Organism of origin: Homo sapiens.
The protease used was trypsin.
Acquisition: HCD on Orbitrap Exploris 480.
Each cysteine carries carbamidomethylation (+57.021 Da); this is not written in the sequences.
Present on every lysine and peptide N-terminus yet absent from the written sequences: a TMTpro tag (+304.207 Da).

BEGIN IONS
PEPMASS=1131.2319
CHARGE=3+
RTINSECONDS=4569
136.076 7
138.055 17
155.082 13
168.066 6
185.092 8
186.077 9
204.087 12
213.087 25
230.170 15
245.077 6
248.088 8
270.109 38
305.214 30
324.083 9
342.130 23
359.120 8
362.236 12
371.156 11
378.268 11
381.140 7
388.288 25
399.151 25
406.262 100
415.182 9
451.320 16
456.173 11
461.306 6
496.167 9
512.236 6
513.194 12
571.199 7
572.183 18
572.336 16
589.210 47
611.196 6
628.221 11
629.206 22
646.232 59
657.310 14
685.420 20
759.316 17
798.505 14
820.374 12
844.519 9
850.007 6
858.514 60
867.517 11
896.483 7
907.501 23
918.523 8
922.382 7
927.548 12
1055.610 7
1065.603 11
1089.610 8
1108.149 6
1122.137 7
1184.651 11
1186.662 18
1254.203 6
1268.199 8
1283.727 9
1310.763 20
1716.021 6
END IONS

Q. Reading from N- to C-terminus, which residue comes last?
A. Aspartate (D)

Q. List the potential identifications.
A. {"TPS[Phospho]LLEQEVKPSTELEYLGPDEND": 0.98}

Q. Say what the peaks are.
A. 136.076 (imm Y); 155.082 (int GP); 185.092 (int PS); 213.087 (int PD); 245.077 (int DE); 248.088 (y2); 270.109 (int GPD); 305.214 (whole tag); 342.130 (int PDE); 359.120 (y3-H2O); 378.268 (a1); 399.151 (int GPDE); 406.262 (b1); 415.182 (int PSTE); 456.173 (int PDEN); 571.199 (y5-H2O); 572.183 (y5-NH3); 572.336 (b3-H3PO4); 589.210 (y5); 628.221 (y6-H2O); 629.206 (y6-NH3); 646.232 (y6); 657.310 (int PSTELE); 685.420 (b4-H3PO4); 759.316 (y7); 798.505 (b5-H3PO4); 858.514 (b10-H3PO4(2+)); 896.483 (b5); 907.501 (b10(2+)); 922.382 (y8); 927.548 (b6-H3PO4); 1055.610 (b7-H3PO4); 1065.603 (b14-H3PO4(2+)); 1122.137 (b15-H3PO4(2+)); 1184.651 (b8-H3PO4); 1186.662 (b16-H3PO4(2+)); 1268.199 (b17-H3PO4(2+)); 1283.727 (b9-H3PO4); 1716.021 (b10-H3PO4)

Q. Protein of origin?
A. Solute carrier family 2, facilitated glucose transporter member 4 (SLC2A4, P14672), residues 486 to 509.

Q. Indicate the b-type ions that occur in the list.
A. b1, b5 and b10.

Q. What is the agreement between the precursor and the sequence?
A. Referenced to the computed m/z of 1131.2278, the error is +3.6 ppm.

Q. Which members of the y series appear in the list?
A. y2, y5, y6, y7 and y8.